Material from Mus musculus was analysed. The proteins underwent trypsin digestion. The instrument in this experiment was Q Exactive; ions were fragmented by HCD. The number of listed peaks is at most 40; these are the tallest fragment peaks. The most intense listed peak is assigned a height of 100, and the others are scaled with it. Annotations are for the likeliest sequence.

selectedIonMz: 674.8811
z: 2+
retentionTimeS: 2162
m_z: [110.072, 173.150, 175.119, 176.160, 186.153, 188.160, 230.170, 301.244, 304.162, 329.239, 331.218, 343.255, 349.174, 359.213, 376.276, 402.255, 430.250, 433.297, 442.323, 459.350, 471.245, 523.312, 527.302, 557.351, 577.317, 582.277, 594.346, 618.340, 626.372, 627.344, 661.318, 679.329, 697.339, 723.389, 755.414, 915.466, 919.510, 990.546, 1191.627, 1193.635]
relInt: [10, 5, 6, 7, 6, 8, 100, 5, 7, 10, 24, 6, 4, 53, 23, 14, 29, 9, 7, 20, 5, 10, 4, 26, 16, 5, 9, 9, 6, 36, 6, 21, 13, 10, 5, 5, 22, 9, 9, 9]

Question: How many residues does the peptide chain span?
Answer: The peptide has 7 residues.

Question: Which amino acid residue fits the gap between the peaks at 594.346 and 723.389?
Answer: The two peaks differ by 129.043; this matches glutamate (E), residue mass 129.043.

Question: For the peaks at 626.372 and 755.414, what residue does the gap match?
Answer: A gap of 129.042 fits glutamate (E), residue mass 129.043.

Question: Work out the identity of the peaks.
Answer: 230.170 [intact tag], 359.213 [b1], 430.250 [b2], 331.218 [a1], 376.276 [y1], 919.510 [y5], 577.317 [y2-NH3], 402.255 [a2], 723.389 [y3], 594.346 [y2], 990.546 [y6], 626.372 [b4], 755.414 [b5], 527.302 [b3]

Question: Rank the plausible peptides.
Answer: [TMT6plex]-EAPVEW[Dioxidation]K[TMT6plex] 0.90